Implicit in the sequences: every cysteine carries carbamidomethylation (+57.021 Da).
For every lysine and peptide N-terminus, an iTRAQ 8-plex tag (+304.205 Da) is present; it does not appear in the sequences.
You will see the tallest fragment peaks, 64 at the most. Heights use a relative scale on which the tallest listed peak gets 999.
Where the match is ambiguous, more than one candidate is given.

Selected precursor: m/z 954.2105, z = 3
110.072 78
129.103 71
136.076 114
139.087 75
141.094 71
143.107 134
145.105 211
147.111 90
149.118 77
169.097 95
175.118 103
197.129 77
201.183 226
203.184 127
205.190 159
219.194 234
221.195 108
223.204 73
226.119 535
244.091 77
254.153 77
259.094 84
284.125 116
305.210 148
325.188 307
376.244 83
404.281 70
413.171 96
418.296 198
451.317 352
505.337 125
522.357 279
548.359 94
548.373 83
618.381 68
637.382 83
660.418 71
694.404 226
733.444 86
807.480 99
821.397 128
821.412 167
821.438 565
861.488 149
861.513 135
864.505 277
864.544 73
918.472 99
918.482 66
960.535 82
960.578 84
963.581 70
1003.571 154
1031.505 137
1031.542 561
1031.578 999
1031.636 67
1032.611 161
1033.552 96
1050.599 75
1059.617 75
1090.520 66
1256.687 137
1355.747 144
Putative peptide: LGGSSDPLPQVIGLTASVGIGDAK
Posterior probability: 99%
Alternatives: none
Modifications: only the fixed ones
Formula: C112[13C]14H214N32[15N]2O40
Mass error: -2.5 ppm
Share of listed intensity explained: 45%
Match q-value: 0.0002
From protein: RNA helicase (DNAI3, A0ABI7X8E1)
Position in protein: 349-372
Taxon: Felis catus
Ions assigned:
244.091 int GDA
305.210 intact tag
325.188 int PQV
418.296 b1
451.317 y1
505.337 y2-NH3
522.357 y2
637.382 y3
694.404 y4
807.480 y5
821.438 b6
864.505 y6
918.482 b7
963.581 y7
1003.571 a8
1031.578 b8
1032.611 y8-H2O
1050.599 y8
1256.687 b10
1355.747 b11

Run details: Sample organism: Felis catus. Recorded for this sample: time: 7 days post-infection. Enzyme: trypsin. The spectra were recorded on TripleTOF 5600.